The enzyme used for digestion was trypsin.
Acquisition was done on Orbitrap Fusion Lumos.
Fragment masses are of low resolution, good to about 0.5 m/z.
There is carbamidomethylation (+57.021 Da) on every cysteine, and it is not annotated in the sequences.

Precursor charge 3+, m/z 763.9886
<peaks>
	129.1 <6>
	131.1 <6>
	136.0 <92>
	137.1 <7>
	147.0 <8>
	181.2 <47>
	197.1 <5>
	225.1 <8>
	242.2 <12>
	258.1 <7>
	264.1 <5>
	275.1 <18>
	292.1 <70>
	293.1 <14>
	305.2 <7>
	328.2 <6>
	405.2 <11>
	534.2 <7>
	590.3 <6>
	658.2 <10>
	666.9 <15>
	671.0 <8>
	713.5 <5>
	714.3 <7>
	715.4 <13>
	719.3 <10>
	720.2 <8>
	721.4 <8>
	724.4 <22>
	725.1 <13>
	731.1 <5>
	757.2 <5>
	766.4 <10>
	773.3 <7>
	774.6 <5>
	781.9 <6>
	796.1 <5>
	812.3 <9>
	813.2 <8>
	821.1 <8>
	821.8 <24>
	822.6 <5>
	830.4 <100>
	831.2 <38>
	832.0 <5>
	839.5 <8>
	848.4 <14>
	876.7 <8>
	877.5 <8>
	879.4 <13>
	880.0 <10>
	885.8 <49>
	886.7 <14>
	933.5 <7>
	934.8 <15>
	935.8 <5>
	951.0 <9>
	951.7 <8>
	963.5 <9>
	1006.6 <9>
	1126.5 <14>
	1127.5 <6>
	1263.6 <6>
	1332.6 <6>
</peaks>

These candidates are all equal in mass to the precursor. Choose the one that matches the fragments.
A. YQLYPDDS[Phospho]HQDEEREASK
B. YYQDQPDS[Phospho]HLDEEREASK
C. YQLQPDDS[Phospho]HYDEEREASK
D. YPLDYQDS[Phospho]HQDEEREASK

Answer: C
Matching the b and y ions to the spectrum gives 10 for A, 7 for B, 15 for C and 7 for D.

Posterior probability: 99%
Explained peaks: {"129.1": "y1-H2O", "136.0": "imm Y", "147.0": "y1", "264.1": "a2", "275.1": "b2-NH3", "292.1": "b2", "305.2": "y3", "405.2": "b3", "534.2": "b9-H3PO4++", "590.3": "y5", "666.9": "y11-H3PO4++ or y16+++", "715.4": "b17+++ or y11++", "719.3": "y6", "724.4": "y12-H3PO4++", "773.3": "y12++", "781.9": "y13-H3PO4++", "821.8": "y13-H2O++", "831.2": "y13++", "848.4": "y7", "879.4": "y14++", "880.0": "b14-H3PO4++", "934.8": "y15-NH3++ or y15-H2O++", "951.0": "y16-H3PO4++", "963.5": "y8", "1126.5": "y9", "1127.5": "y9 M+1", "1263.6": "y10", "1332.6": "y11-H3PO4"}